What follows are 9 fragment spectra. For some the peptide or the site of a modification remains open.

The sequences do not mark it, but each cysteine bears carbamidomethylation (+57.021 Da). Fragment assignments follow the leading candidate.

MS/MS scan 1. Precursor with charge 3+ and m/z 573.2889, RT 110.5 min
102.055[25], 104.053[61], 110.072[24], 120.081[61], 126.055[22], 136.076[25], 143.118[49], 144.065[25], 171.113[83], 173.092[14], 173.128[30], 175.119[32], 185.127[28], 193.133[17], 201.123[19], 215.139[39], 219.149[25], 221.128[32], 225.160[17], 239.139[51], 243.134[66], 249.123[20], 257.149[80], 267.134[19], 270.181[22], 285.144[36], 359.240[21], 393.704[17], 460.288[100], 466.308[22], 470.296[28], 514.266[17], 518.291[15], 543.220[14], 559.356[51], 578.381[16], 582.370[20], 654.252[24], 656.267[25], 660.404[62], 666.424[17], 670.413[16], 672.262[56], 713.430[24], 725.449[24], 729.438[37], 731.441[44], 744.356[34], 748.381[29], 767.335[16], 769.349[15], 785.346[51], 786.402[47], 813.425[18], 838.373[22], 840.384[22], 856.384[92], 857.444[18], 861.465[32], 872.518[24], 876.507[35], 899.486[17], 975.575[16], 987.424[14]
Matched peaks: 102.06 immonium E, 104.05 immonium M, 110.07 immonium H, 120.08 immonium F, 175.12 y1, 249.12 a2, 359.24 y3, 460.29 y4, 543.22 b4, 559.36 y5, 654.25 b5-H2O, 660.40 y6, 672.26 b5, 713.43 y7-H2O, 731.44 y7, 767.34 b6-H2O, 785.35 b6, 838.37 b7-H2O, 856.38 b7, 987.42 b8
Ranking:
  (ac)-FSHEEIAMATVTALR 99%
Calculated mass: 1716.8505 Da | Share of listed intensity explained: 39% | Organism: Homo sapiens

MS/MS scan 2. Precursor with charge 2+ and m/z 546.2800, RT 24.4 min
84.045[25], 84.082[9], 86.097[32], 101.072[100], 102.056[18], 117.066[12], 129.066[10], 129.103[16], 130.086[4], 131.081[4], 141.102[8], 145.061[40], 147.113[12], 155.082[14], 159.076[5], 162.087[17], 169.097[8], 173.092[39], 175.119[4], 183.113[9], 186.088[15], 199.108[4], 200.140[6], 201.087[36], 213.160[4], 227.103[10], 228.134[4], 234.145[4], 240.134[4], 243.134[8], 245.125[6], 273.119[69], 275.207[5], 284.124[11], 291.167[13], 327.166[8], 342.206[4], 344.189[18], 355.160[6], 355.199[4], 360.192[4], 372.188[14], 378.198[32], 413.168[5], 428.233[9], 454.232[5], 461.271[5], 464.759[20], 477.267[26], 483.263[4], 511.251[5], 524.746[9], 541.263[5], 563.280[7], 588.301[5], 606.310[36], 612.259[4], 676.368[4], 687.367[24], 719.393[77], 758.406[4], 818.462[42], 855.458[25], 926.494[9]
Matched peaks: 84.05 immonium E-H2O, 84.08 immonium K-NH3, 86.10 immonium L/I, 101.07 immonium Q, 102.06 immonium E, 117.07 a2, 129.10 y1-H2O, 130.09 y1-NH3, 145.06 b2, 147.11 y1, 186.09 int. GQ, 200.14 int. QV-CO, 213.16 int. VL, 228.13 int. QV, 234.15 y2, 243.13 int. LE, 245.13 a3, 273.12 b3, 291.17 y3, 355.16 b4-NH3, 360.19 y4-H2O, 372.19 b4, 378.20 y4, 464.76 y9-H2O++, 477.27 y5, 588.30 y6-H2O, 606.31 y6, 719.39 y7, 818.46 y8
Ranking:
  SGQVLEVSGSK selected as M+1 90%
Calculated mass: 1089.5666 Da | Share of listed intensity explained: 66% | Organism: Homo sapiens

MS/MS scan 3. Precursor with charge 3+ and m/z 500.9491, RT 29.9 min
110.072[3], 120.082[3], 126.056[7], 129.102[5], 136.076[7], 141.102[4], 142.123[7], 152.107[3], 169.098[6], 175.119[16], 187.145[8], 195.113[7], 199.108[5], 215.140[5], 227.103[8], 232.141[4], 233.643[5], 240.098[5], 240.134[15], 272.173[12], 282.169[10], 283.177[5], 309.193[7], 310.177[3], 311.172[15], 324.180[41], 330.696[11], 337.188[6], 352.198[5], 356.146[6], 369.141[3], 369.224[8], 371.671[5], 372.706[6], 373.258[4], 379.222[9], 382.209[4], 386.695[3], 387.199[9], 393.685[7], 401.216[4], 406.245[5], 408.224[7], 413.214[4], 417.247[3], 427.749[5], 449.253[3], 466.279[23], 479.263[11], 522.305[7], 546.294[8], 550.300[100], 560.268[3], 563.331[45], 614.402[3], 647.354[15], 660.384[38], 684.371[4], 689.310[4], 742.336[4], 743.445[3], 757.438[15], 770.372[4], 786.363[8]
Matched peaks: 141.10 a2, 169.10 b2, 175.12 y1, 195.11 int. PP, 233.64 y4++, 240.13 b3, 272.17 y2, 282.17 y5++, 283.18 a4, 311.17 b4, 330.70 y6++, 337.19 int. PAAP, 352.20 y3-NH3, 369.22 y3, 379.22 y7++, 408.22 b5, 427.75 y8++, 449.25 y4-NH3, 466.28 y4, 479.26 b6, 522.31 a7, 550.30 b7, 563.33 y5, 647.35 b8, 660.38 y6, 757.44 y7
Ranking:
  APAAPAAPPPPPPPPR 98%
Calculated mass: 1499.8249 Da | Share of listed intensity explained: 64% | Organism: Homo sapiens

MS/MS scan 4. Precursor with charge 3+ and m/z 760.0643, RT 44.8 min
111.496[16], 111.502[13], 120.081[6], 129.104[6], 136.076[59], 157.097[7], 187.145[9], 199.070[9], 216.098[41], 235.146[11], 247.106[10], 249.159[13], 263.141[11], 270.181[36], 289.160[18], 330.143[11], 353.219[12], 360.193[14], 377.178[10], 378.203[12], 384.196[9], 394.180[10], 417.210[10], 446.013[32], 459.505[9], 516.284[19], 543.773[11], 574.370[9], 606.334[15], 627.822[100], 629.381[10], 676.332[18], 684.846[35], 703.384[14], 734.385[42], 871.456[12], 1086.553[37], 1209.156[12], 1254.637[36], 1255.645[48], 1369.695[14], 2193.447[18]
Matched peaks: 120.08 immonium F, 129.10 a2, 136.08 immonium Y, 157.10 b2, 216.10 int. NT, 235.15 int. YV-CO, 263.14 int. YV, 270.18 b3, 289.16 y3, 360.19 int. LYT-H2O, 378.20 int. LYT, 516.28 b5-H2O, 543.77 y10++, 606.33 y6, 627.82 y12++, 676.33 y13-NH3++, 684.85 y13++, 734.39 y7, 871.46 y8, 1086.55 y10, 1254.64 y12, 1255.65 y12 isotope
Ranking:
  VGLYTIYVNPANTHQFAVGGR selected as M+1 90%
Calculated mass: 2276.1702 Da | Share of listed intensity explained: 71% | Organism: Homo sapiens

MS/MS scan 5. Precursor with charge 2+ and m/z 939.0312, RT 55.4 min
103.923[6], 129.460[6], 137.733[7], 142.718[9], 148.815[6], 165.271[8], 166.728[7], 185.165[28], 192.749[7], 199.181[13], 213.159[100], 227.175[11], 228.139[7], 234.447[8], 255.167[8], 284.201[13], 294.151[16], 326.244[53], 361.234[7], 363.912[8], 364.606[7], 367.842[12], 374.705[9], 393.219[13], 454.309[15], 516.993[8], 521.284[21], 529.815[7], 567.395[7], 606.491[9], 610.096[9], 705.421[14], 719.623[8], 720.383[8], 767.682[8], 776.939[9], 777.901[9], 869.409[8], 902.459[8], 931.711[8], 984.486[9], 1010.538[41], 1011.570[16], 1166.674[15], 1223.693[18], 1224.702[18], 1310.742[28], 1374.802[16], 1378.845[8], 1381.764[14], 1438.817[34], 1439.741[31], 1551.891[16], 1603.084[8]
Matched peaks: 185.17 a2, 213.16 b2, 284.20 int. ILG, 294.15 y2, 326.24 b3, 393.22 y3, 521.28 y4, 567.40 b6, 1010.54 y9
Ranking:
  VLILGASGGVGTFAIQVM(ox)K 90%
Calculated mass: 1876.0492 Da | Share of listed intensity explained: 36% | Organism: Homo sapiens

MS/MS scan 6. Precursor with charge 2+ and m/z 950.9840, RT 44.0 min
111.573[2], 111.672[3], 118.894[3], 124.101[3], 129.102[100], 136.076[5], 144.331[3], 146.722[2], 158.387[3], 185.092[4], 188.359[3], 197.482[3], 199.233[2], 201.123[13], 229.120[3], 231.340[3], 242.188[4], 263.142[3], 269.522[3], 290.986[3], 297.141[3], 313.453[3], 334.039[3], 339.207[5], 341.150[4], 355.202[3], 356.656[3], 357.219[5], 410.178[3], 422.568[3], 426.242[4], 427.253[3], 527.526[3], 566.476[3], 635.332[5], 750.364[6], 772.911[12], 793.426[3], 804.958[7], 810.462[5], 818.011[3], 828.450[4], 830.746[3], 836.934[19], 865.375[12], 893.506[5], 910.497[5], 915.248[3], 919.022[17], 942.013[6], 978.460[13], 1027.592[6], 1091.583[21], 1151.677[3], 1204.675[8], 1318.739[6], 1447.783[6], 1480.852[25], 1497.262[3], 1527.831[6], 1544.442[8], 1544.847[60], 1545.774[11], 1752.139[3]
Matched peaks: 129.10 y1-H2O, 201.12 a2, 229.12 b2, 242.19 y2-H2O, 339.21 b3-H2O, 357.22 b3, 836.93 y14++, 865.38 y7, 978.46 y8
Ranking:
  DLKPENILLDDNM(ox)NIK 90%
Calculated mass: 1899.9612 Da | Share of listed intensity explained: 34% | Organism: Homo sapiens

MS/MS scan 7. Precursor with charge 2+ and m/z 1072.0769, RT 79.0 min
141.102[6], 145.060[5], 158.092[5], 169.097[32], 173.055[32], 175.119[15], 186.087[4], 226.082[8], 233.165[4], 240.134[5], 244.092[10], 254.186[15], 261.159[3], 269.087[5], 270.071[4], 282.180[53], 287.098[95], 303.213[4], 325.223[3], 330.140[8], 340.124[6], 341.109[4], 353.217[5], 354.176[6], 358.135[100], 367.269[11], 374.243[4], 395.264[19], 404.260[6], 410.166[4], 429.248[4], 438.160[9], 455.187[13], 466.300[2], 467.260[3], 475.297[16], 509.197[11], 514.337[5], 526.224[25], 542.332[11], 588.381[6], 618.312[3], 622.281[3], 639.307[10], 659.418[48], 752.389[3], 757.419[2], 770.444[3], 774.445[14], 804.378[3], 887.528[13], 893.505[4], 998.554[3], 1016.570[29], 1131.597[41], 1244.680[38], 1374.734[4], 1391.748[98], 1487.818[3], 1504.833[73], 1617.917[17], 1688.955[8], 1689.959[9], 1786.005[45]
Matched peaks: 141.10 int. AP-CO, 145.06 a1, 158.09 y1-NH3, 169.10 int. AP, 173.06 b1, 175.12 y1, 186.09 int. NA, 233.17 int. IF-CO, 240.13 int. APA, 261.16 int. IF, 269.09 b2-H2O, 270.07 b2-NH3, 282.18 int. PAI, 287.10 b2, 303.21 y2, 330.14 a3, 340.12 b3-H2O, 341.11 b3-NH3, 353.22 int. APAI, 354.18 int. NAPA, 358.14 b3, 374.24 int. IIF, 395.26 int. PAII, 404.26 y3, 438.16 b4-NH3, 455.19 b4, 475.30 y4, 509.20 b5-NH3, 526.22 b5, 542.33 int. PAIIF, 588.38 y5, 622.28 b6-NH3, 639.31 b6, 659.42 y6, 752.39 b7, 757.42 y7-NH3, 774.45 y7, 887.53 y8, 893.51 y16++, 998.55 y9-H2O, 1016.57 y9, 1131.60 y10, 1244.68 y11, 1374.73 y12-NH3, 1391.75 y12, 1487.82 y13-NH3, 1504.83 y13, 1617.92 y14, 1688.96 y15, 1689.96 y15 isotope, 1786.01 y16
Ranking:
  (carb)-ENAPAIIFIDEIDAIATKR 99%
Calculated mass: 2142.1321 Da | Share of listed intensity explained: 93% | Organism: Homo sapiens

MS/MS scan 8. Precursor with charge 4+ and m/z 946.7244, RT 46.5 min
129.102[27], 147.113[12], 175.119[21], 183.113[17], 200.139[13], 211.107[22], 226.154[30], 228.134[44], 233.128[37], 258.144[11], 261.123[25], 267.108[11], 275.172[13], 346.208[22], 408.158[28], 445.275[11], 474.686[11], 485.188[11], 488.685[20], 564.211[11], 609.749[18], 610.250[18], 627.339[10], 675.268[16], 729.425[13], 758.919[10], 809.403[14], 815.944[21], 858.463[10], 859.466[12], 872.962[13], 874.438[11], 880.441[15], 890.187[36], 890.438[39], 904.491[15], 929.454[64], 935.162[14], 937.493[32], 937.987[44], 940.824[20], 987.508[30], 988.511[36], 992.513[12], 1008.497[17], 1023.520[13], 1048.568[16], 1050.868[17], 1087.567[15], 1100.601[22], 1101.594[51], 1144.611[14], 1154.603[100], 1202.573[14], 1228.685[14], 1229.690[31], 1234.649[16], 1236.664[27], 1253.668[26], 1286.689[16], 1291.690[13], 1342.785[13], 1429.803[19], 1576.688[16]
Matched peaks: 129.10 y1-H2O, 147.11 y1, 200.14 a2, 211.11 b2-NH3, 228.13 b2, 258.14 y2-NH3, 275.17 y2, 346.21 y3, 408.16 int. PYM(ox), 445.28 y4, 485.19 int. PEEE, 627.34 y11++, 929.45 y8, 992.51 y25+++, 1154.60 y10, 1234.65 y21++, 1253.67 y11
Ranking:
  INPYM(ox)SSPCHIEMILTEKEQIVPKPEEEVAQK 75%
  INPYMSSPCHIEM(ox)ILTEKEQIVPKPEEEVAQK 15%
Organism: Homo sapiens

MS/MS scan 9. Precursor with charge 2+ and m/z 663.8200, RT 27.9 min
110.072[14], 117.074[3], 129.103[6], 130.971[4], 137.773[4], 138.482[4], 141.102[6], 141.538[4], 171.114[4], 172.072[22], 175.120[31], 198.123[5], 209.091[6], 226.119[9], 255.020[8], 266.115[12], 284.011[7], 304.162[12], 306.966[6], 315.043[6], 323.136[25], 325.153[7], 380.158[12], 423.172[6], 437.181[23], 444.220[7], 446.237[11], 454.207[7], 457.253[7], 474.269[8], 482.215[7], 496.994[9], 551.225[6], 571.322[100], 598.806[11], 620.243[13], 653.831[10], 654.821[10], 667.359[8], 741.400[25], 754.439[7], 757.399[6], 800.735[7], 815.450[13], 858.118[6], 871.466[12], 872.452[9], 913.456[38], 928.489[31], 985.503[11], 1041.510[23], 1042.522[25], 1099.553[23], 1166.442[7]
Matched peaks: 172.07 int. GGG, 175.12 y1, 304.16 y2, 474.27 y4, 571.32 y5, 654.82 prec-H2O++, 871.47 y9, 928.49 y10, 985.50 y11, 1042.52 y12, 1099.55 y13
Ranking:
  (ac)-QGGGGGGGSVPGIER 90%
Calculated mass: 1325.6324 Da | Share of listed intensity explained: 40% | Organism: Homo sapiens

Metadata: Sample from Homo sapiens. The digesting enzyme was trypsin. The data were collected using HCD fragmentation.